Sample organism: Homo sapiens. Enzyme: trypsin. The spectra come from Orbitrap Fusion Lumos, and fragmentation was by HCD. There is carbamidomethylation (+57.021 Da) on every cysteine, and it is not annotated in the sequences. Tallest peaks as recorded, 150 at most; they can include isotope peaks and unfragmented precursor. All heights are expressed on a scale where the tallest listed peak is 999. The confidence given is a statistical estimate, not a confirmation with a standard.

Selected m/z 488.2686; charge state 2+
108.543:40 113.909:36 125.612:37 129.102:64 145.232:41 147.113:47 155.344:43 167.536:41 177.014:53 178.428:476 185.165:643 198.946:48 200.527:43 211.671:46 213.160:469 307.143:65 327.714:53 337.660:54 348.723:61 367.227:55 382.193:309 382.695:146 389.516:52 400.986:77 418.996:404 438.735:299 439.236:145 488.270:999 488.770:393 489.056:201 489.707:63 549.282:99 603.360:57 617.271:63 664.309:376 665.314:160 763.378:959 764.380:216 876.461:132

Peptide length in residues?
8 residues.

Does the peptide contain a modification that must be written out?
No, nothing to report.

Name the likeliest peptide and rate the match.
#1 VLVDNKCK (very high)

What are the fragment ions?
147.113  y1
307.143  y2
549.282  y4
664.309  y5
763.378  y6
382.193  y6^2
876.461  y7
438.735  y7^2
213.160  b2
129.102  y1-18
185.165  a2
488.270  precursor^2
382.695  y6^2 13C
439.236  y7^2 13C
488.770  precursor^2 13C
665.314  y5 13C
764.380  y6 13C

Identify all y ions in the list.
y1, y2, y4, y5, y6 and y7.

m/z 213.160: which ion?
mz=213.160; ion=b2; description=the first 2 residues (VL), charge 1+